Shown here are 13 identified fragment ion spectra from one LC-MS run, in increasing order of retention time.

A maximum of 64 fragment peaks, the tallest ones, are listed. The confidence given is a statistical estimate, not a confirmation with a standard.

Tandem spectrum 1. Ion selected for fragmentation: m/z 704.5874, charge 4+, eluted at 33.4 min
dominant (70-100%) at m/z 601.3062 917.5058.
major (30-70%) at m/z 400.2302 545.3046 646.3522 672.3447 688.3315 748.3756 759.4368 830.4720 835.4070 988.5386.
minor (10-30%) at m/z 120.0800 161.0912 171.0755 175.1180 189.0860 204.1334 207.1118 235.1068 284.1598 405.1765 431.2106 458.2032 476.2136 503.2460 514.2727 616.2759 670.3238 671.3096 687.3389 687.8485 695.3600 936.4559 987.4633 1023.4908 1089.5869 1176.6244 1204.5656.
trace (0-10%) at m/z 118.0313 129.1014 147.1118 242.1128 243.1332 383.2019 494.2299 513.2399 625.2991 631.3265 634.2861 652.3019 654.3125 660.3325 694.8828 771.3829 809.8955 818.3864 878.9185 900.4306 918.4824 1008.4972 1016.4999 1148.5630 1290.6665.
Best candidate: TSLEGTTVQVKEETDSSSTSFSNPQR, probability 90%
Stretches of unproven order: T1-S2, L3-E4, G5-D15, P24-Q25
What each peak is: 120.0800 is imm(F), 161.0912 is a2, 171.0755 is b2-H2O, 175.1180 is y1, 189.0860 is b2, 284.1598 is b3-H2O, 383.2019 is y3-NH3, 400.2302 is y3, 431.2106 is b4, 503.2460 is y9-H2O++, 514.2727 is y4, 601.3062 is y5, 748.3756 is y6, 771.3829 is b8-H2O, 809.8955 is b15++, 818.3864 is y7-NH3, 835.4070 is y7, 900.4306 is b9-NH3, 936.4559 is y8, 1023.4908 is y9

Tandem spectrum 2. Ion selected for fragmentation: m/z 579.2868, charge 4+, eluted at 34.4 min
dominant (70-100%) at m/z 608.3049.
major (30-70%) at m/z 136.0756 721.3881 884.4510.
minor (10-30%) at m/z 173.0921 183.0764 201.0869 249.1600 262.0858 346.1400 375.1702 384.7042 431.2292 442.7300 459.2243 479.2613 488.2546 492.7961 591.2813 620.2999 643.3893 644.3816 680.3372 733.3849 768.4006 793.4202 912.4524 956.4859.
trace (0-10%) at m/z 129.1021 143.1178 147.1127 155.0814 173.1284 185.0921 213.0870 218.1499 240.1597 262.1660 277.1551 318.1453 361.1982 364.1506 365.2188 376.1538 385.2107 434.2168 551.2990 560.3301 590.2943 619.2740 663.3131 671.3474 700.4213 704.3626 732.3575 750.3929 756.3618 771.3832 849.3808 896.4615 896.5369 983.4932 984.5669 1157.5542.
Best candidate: M[+15.9949]NLLPSTPSSISSAGSPNTAHTK, probability 90%
Stretches of unproven order: M1-N2, P5-T7, P8-I11, G15-S16, N18-T22
What each peak is: 129.1021 is y1-H2O, 147.1127 is y1, 262.0858 is b2, 375.1702 is b3, 384.7042 is y7++, 488.2546 is b4, 671.3474 is y6, 750.3929 is y7-H2O, 756.3618 is b7-NH3, 768.4006 is y7, 771.3832 is y16++, 912.4524 is y9, 983.4932 is y10, 1157.5542 is y12

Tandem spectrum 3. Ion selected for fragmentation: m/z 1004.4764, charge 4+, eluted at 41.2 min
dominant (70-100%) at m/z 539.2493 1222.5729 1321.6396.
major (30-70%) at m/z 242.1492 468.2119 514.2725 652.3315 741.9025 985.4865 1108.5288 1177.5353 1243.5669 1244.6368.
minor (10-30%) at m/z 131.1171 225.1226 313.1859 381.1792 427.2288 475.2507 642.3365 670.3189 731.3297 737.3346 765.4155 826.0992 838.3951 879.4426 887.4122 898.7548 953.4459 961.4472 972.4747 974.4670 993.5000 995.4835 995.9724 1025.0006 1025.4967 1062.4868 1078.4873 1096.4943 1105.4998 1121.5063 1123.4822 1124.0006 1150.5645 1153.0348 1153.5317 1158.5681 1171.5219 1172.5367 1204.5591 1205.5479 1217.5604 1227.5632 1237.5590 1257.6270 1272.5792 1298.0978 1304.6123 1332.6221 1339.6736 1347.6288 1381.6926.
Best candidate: LQANIM[+15.9949]TPHQPSANSNSNSNSITGNVVNDNNLLASM[+15.9949]SK, probability 90%
Stretches of unproven order: L1-Q2, I5-Q10, P11-N18, S19-S21, I22-N25, M36-K38
What each peak is: 225.1226 is b2-NH3, 242.1492 is b2, 313.1859 is b3, 381.1792 is y3, 427.2288 is b4, 468.2119 is y4, 475.2507 is y5-CH4SO, 539.2493 is y5, 652.3315 is y6, 670.3189 is b6-NH3, 765.4155 is y7, 838.3951 is y16-NH3++, 961.4472 is b18++, 993.5000 is y9, 995.4835 is y19-NH3++, 1096.4943 is b21-H2O++, 1105.4998 is b21++, 1108.5288 is y10, 1150.5645 is b10, 1153.0348 is b22-H2O++, 1153.5317 is b22-NH3++, 1158.5681 is y11-CH4SO, 1204.5591 is y11-H2O, 1205.5479 is y11-NH3, 1222.5729 is y11, 1298.0978 is b25++, 1304.6123 is y12-NH3, 1321.6396 is y12, 1332.6221 is y26-NH3++, 1347.6288 is b26++

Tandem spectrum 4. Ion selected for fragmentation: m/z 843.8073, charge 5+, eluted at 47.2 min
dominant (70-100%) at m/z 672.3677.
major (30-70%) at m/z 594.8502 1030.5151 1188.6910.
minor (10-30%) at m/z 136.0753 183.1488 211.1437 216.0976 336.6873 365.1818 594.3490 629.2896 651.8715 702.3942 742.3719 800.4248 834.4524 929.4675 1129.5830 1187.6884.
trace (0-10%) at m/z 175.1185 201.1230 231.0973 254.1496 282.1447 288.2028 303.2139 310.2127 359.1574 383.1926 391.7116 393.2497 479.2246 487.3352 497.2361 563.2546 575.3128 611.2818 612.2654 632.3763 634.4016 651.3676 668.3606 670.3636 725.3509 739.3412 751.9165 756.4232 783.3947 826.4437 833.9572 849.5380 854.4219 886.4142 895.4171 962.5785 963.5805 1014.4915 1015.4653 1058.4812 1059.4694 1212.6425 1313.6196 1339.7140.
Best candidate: ISNANEISANTNNTC[+57.0215]TISTSKFESQYPIVTEQPSAEIR, probability 90%
Stretches of unproven order: I1-S2, N3-E6, S8-N10, T11-Y26, P27-I28, S34-E36
What each peak is: 136.0753 is imm(Y), 175.1185 is y1, 183.1488 is internal-PI-CO, 201.1230 is b2, 211.1437 is internal-PI, 216.0976 is internal-NT, 231.0973 is internal-TE, 288.2028 is y2, 310.2127 is internal-PIV, 336.6873 is y6++, 359.1574 is internal-TEQ, 391.7116 is y7-H2O++, 575.3128 is y5, 611.2818 is b6-H2O, 612.2654 is b6-NH3, 629.2896 is b6, 668.3606 is internal-PIVTEQ, 670.3636 is y12++, 672.3677 is y6, 725.3509 is b7-NH3, 742.3719 is b7, 783.3947 is y7-NH3, 800.4248 is y7, 929.4675 is y8, 1014.4915 is b10, 1030.5151 is y9, 1129.5830 is y10, 1339.7140 is y12

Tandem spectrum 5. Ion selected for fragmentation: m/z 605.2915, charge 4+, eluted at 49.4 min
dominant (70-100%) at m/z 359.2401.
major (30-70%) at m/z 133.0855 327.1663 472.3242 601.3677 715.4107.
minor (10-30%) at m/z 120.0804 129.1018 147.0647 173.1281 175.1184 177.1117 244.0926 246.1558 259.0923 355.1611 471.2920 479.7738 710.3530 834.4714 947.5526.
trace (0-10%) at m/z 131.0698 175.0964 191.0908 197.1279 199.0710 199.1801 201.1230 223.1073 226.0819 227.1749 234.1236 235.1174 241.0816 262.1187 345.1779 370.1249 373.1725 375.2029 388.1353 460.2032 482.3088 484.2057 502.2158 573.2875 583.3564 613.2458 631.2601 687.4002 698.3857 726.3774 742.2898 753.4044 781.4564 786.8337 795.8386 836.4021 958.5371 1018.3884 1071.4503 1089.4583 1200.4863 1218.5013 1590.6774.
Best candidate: ESGVEEEEELKDSEINEILAR, probability 99%
Stretches of unproven order: E1-V4, L10-E14
What each peak is: 175.1184 is y1, 199.0710 is b2-H2O, 199.1801 is internal-IL-CO, 226.0819 is internal-NE-H2O, 227.1749 is internal-IL, 241.0816 is internal-EE-H2O, 244.0926 is internal-NE, 246.1558 is y2, 259.0923 is internal-EE, 345.1779 is a4, 355.1611 is b4-H2O, 359.2401 is y3, 370.1249 is internal-EEE-H2O, 373.1725 is b4, 388.1353 is internal-EEE, 460.2032 is internal-KDSE, 472.3242 is y4, 484.2057 is b5-H2O, 502.2158 is b5, 583.3564 is y5-H2O, 601.3677 is y5, 613.2458 is b6-H2O, 631.2601 is b6, 698.3857 is y6-NH3, 715.4107 is y6, 742.2898 is b7-H2O, 786.8337 is b14-H2O++, 795.8386 is b14++, 1018.3884 is b9, 1590.6774 is b14

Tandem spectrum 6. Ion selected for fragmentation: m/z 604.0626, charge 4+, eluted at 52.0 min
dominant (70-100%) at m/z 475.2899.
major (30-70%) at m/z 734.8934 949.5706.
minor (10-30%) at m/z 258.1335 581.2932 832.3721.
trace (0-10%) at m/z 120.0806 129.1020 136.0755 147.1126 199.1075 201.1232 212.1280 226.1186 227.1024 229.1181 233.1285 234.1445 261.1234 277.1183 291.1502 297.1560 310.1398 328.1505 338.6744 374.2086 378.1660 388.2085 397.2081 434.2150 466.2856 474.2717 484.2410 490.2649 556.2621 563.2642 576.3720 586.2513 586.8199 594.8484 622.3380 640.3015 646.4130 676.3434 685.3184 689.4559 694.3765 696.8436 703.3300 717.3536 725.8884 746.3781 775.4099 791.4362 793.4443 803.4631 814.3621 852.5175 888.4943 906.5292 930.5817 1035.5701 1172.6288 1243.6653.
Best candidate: VEPETFEIPQAHEIVIPSYSK, probability 99%
Stretches of unproven order: V1-E2, P3-T5, P9-Q10
What each peak is: 120.0806 is imm(F), 129.1020 is y1-H2O, 136.0755 is imm(Y), 147.1126 is y1, 199.1075 is y3++, 201.1232 is a2, 229.1181 is b2, 234.1445 is y2, 291.1502 is y5++, 297.1560 is internal-PQA, 310.1398 is internal-PET-H2O, 328.1505 is internal-PET, 378.1660 is internal-ETF, 397.2081 is y3, 434.2150 is internal-PQAH, 484.2410 is y4, 490.2649 is y13+++, 556.2621 is b5, 581.2932 is y5, 586.8199 is y10++, 622.3380 is y11++, 676.3434 is internal-PQAHEI, 685.3184 is b6-H2O, 694.3765 is y6, 703.3300 is b6, 725.8884 is y13-H2O++, 734.8934 is y13++, 791.4362 is y14++, 793.4443 is y7, 814.3621 is b7-H2O, 832.3721 is b7, 906.5292 is y8, 1035.5701 is y9, 1172.6288 is y10, 1243.6653 is y11

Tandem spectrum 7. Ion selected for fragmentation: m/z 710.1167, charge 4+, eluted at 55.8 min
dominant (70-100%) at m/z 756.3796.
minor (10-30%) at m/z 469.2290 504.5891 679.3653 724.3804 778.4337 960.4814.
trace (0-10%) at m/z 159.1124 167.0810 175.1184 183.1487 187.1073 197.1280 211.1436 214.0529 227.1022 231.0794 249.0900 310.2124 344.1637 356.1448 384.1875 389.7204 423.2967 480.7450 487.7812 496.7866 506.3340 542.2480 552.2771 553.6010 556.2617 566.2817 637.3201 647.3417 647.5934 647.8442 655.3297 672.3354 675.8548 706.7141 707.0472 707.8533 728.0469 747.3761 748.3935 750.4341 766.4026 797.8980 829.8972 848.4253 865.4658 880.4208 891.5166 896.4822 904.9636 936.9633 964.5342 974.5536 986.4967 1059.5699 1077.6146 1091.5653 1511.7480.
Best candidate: VSPEELPLVITMPATNGKPDM[+15.9949]AILER, probability 90%
Stretches of unproven order: V1-S2, P3-E5, P7-L8, T11-K18, P19-D20, M21-E25
What each peak is: 159.1124 is a2, 175.1184 is y1, 183.1487 is internal-LP-CO, 187.1073 is b2, 211.1436 is internal-LP, 227.1022 is internal-PE, 310.2124 is internal-PLV, 356.1448 is internal-PEE, 384.1875 is internal-PATN, 423.2967 is internal-LPLV, 469.2290 is internal-PEEL, 480.7450 is y8++, 542.2480 is b5, 566.2817 is internal-PEELP, 637.3201 is b6-H2O, 655.3297 is b6, 672.3354 is y12-NH3++, 679.3653 is internal-PEELPL, 707.8533 is y13-NH3++, 748.3935 is y6, 756.3796 is y14-NH3++, 865.4658 is b8, 896.4822 is y8-CH4SO, 960.4814 is y8, 964.5342 is b9, 1077.6146 is b10, 1511.7480 is y14-NH3

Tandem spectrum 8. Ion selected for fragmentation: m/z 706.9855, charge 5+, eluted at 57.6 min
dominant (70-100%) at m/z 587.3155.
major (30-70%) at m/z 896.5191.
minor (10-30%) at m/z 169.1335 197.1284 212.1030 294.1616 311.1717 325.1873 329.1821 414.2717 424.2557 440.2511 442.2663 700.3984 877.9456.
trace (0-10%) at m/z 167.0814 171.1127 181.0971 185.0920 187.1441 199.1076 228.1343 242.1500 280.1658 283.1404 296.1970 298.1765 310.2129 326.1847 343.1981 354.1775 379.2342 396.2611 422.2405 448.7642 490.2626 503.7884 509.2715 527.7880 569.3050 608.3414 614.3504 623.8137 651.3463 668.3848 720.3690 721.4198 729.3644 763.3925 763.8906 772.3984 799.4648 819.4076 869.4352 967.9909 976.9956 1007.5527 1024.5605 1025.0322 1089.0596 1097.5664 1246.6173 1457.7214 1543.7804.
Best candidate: AGVTIPSIPNPIANHTVTNSPNPTLQPVIPGGAASK, probability 90%
Stretches of unproven order: A1-V3, P6-N22, P23-Q26, G31-K36
What each peak is: 167.0814 is internal-PS-H2O, 169.1335 is internal-PV-CO, 171.1127 is internal-PT-CO, 181.0971 is internal-PT-H2O, 185.0920 is internal-PS, 197.1284 is internal-PV, 199.1076 is internal-PT, 212.1030 is internal-PN, 228.1343 is b3, 242.1500 is internal-LQ, 280.1658 is internal-IPS-H2O, 283.1404 is internal-PGGA, 294.1616 is y7++, 298.1765 is internal-IPS, 310.2129 is internal-PVI, 311.1717 is b4-H2O, 325.1873 is internal-IPN, 329.1821 is b4, 343.1981 is internal-TLQ, 354.1775 is internal-PGGAA, 414.2717 is a5, 422.2405 is internal-IPNP, 424.2557 is b5-H2O, 440.2511 is y10-NH3++, 442.2663 is b5, 448.7642 is y10++, 490.2626 is y6, 503.7884 is y11-H2O++, 509.2715 is internal-PSIPN, 569.3050 is y7-H2O, 587.3155 is y7, 608.3414 is b7-H2O, 651.3463 is internal-PNPTLQ, 668.3848 is y14++, 700.3984 is y8, 721.4198 is b8-H2O, 799.4648 is y9, 896.5191 is y10, 1007.5527 is y11-NH3

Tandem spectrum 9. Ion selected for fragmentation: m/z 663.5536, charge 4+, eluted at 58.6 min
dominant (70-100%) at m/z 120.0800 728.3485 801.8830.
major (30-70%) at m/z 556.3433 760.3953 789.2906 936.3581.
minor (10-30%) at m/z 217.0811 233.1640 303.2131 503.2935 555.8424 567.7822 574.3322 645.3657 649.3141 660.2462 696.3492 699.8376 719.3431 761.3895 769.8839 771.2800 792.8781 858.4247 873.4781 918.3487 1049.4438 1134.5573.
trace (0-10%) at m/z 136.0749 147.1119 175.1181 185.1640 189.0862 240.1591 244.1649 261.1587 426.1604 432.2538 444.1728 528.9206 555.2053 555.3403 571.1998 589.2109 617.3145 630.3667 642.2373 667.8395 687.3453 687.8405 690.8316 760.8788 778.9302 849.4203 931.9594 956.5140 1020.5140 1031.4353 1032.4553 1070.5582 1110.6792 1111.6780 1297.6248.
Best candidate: TDEGGEAEFIFGTYNM[+15.9949]IDAAAEKR, probability 99%
Stretches of unproven order: T1-D2, E3-E6
What each peak is: 120.0800 is imm(F), 136.0749 is imm(Y), 175.1181 is y1, 189.0862 is a2, 217.0811 is b2, 233.1640 is internal-FI-CO, 261.1587 is internal-FI, 303.2131 is y2, 432.2538 is y3, 503.2935 is y4, 567.7822 is y10++, 571.1998 is b6-H2O, 574.3322 is y5, 589.2109 is b6, 617.3145 is y11-CH4SO++, 642.2373 is b7-H2O, 645.3657 is y6, 649.3141 is y11++, 660.2462 is b7, 667.8395 is y12-CH4SO++, 690.8316 is y12-H2O++, 696.3492 is y13-CH4SO++, 699.8376 is y12++, 719.3431 is y13-H2O++, 728.3485 is y13++, 760.3953 is y7, 769.8839 is y14-CH4SO++, 771.2800 is b8-H2O, 789.2906 is b8, 792.8781 is y14-H2O++, 801.8830 is y14++, 849.4203 is y15-H2O++, 858.4247 is y15++, 873.4781 is y8, 918.3487 is b9-H2O, 931.9594 is y16++, 936.3581 is b9, 956.5140 is y9-CH4SO, 1020.5140 is y9, 1031.4353 is b10-H2O, 1049.4438 is b10, 1070.5582 is y10-CH4SO, 1134.5573 is y10, 1297.6248 is y11

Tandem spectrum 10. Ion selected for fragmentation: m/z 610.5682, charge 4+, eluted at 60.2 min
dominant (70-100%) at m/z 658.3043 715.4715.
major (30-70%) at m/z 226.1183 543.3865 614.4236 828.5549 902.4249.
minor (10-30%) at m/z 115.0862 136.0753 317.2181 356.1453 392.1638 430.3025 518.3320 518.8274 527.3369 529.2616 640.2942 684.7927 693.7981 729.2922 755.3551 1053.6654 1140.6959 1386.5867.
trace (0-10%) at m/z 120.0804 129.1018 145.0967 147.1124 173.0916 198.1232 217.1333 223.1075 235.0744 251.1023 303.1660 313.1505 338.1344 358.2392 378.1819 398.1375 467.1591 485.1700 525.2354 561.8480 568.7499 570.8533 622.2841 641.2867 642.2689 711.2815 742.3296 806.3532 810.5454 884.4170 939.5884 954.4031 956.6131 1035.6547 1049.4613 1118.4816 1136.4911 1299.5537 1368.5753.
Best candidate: KSSPEEPFM[+15.9949]SYSPQLTAIIGLK, probability 99%
Stretches of unproven order: K1-S3, P4-E5, G20-L21
What each peak is: 120.0804 is imm(F), 129.1018 is y1-H2O, 136.0753 is imm(Y), 145.0967 is internal-TA-CO, 147.1124 is y1, 173.0916 is internal-TA, 198.1232 is b2-H2O, 223.1075 is internal-SY-CO, 226.1183 is internal-PQ, 235.0744 is internal-M[+15.9949]S, 251.1023 is internal-SY, 303.1660 is b3, 313.1505 is internal-SPQ, 317.2181 is y3, 338.1344 is internal-SYS, 356.1453 is internal-PEE, 358.2392 is y7++, 378.1819 is b7++, 392.1638 is internal-PFM[+15.9949], 398.1375 is internal-M[+15.9949]SY, 430.3025 is y4, 485.1700 is internal-M[+15.9949]SYS, 518.3320 is y10-H2O++, 518.8274 is y10-NH3++, 525.2354 is b9++, 527.3369 is y10++, 529.2616 is b5, 543.3865 is y5, 561.8480 is y11-H2O++, 568.7499 is b10++, 570.8533 is y11++, 614.4236 is y6, 640.2942 is b6-H2O, 658.3043 is b6, 684.7927 is b12-H2O++, 693.7981 is b12++, 715.4715 is y7, 729.2922 is internal-PFM[+15.9949]SYS, 742.3296 is b13++, 755.3551 is b7, 806.3532 is b14++, 810.5454 is y8-H2O, 828.5549 is y8, 884.4170 is b8-H2O, 902.4249 is b8, 939.5884 is y9-NH3, 956.6131 is y9, 1035.6547 is y10-H2O, 1049.4613 is b9, 1053.6654 is y10, 1118.4816 is b10-H2O, 1136.4911 is b10, 1140.6959 is y11, 1299.5537 is b11, 1368.5753 is b12-H2O, 1386.5867 is b12

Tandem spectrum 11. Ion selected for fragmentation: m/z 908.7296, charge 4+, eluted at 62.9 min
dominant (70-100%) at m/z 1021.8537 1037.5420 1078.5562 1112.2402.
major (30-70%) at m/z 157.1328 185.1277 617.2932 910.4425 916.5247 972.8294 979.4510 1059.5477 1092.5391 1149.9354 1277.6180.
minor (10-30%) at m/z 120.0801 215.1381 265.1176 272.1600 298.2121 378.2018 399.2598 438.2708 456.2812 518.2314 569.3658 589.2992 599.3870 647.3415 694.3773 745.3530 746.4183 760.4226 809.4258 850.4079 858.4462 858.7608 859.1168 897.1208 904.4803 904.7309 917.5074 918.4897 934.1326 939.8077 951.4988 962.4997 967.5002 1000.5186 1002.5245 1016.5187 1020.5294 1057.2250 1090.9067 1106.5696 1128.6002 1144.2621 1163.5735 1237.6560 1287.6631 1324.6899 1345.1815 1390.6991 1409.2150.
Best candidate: ALLTGLFVQDNVNKDAVTDRLASVETDM[+15.9949]PLTLR, probability 90%
Stretches of unproven order: A1-L2, N11-D15, A16-D19, R20-E25, T26-D27, P29-R33
What each peak is: 120.0801 is imm(F), 157.1328 is a2, 185.1277 is b2, 215.1381 is internal-LT, 272.1600 is internal-LTG, 298.2121 is b3, 399.2598 is b4, 438.2708 is b5-H2O, 456.2812 is b5, 569.3658 is b6, 599.3870 is y5, 746.4183 is y6, 809.4258 is y14++, 897.1208 is y24+++, 904.4803 is prec-NH3++++, 904.7309 is prec-NH3++++ isotope, 939.8077 is y25+++, 962.4997 is y8, 972.8294 is y26+++, 1002.5245 is y18++, 1021.8537 is y27+++, 1059.5477 is y28+++, 1078.5562 is y29+++, 1112.2402 is y30+++, 1149.9354 is y31+++, 1287.6631 is y23++, 1345.1815 is y24++, 1409.2150 is y25++

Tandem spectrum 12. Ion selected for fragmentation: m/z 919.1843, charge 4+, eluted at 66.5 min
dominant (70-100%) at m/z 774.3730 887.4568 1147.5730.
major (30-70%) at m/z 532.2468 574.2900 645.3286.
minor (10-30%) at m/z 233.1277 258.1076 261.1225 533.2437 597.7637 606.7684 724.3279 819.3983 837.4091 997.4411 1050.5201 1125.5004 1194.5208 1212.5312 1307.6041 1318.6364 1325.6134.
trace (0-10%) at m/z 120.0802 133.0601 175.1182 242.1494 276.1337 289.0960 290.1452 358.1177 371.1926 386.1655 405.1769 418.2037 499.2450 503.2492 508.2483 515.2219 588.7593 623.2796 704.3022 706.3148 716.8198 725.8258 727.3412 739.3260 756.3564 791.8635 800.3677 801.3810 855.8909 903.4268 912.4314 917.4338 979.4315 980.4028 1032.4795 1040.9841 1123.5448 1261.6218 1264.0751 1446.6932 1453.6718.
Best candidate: EQHIDTIC[+57.0215]QSIQEQIQEFQGNPYIELNQDR, probability 99%
Stretches of unproven order: E1-Q2, H3-I4, Q16-E17
What each peak is: 120.0802 is imm(F), 175.1182 is y1, 233.1277 is internal-PY-CO, 242.1494 is internal-IQ, 258.1076 is b2, 261.1225 is internal-PY, 276.1337 is internal-FQ, 289.0960 is internal-C[+57.0215]Q, 290.1452 is y2, 371.1926 is internal-IQE, 386.1655 is internal-QEQ, 405.1769 is internal-QEF, 418.2037 is y3, 503.2492 is internal-PYIE, 508.2483 is b4, 515.2219 is y4-NH3, 532.2468 is y4, 574.2900 is y9++, 597.7637 is b10-H2O++, 606.7684 is b10++, 623.2796 is b5, 645.3286 is y5, 706.3148 is b6-H2O, 724.3279 is b6, 727.3412 is b12++, 756.3564 is y6-H2O, 774.3730 is y6, 791.8635 is b13++, 819.3983 is b7-H2O, 837.4091 is b7, 855.8909 is b14++, 887.4568 is y7, 903.4268 is b15-H2O++, 912.4314 is b15++, 979.4315 is b8-H2O, 997.4411 is b8, 1040.9841 is b17++, 1050.5201 is y8, 1125.5004 is b9, 1147.5730 is y9, 1194.5208 is b10-H2O, 1212.5312 is b10, 1261.6218 is y10, 1264.0751 is b21++, 1307.6041 is b11-H2O, 1318.6364 is y11, 1325.6134 is b11, 1446.6932 is y12, 1453.6718 is b12

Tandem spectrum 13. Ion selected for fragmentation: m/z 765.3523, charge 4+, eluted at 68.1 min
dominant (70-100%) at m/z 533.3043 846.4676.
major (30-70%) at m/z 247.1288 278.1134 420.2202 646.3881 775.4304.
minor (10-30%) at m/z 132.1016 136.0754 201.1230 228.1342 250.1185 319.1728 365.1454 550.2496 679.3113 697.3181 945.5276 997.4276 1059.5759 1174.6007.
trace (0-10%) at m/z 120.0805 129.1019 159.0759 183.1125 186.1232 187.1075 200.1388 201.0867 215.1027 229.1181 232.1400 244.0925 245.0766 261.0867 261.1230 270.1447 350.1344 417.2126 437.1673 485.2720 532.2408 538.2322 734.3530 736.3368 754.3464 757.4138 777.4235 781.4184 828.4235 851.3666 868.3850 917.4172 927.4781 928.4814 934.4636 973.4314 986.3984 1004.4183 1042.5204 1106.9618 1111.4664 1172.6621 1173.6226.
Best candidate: LSSFDFGNENEDEDEGTLNVAEIITSGR, probability 99%
Stretches of unproven order: L1-S2, S3-D5, E11-T17, G27-R28
What each peak is: 120.0805 is imm(F), 159.0759 is internal-GT, 183.1125 is b2-H2O, 200.1388 is internal-LN-CO, 201.0867 is internal-AE, 201.1230 is b2, 228.1342 is internal-LN, 232.1400 is y2, 244.0925 is internal-NE, 245.0766 is internal-ED, 270.1447 is b3-H2O, 319.1728 is y3, 350.1344 is internal-SFD, 417.2126 is b4-H2O, 420.2202 is y4, 437.1673 is internal-SSFD, 532.2408 is b5-H2O, 533.3043 is y5, 550.2496 is b5, 646.3881 is y6, 679.3113 is b6-H2O, 697.3181 is b6, 736.3368 is b7-H2O, 754.3464 is b7, 757.4138 is y7-H2O, 775.4304 is y7, 846.4676 is y8, 868.3850 is b8, 945.5276 is y9, 997.4276 is b9, 1059.5759 is y10, 1111.4664 is b10, 1172.6621 is y11

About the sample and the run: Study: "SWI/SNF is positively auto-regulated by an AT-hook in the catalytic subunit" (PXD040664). This one is from Saccharomyces cerevisiae. Enzyme: trypsin. Which instrument and fragmentation? LTQ Orbitrap Elite and HCD.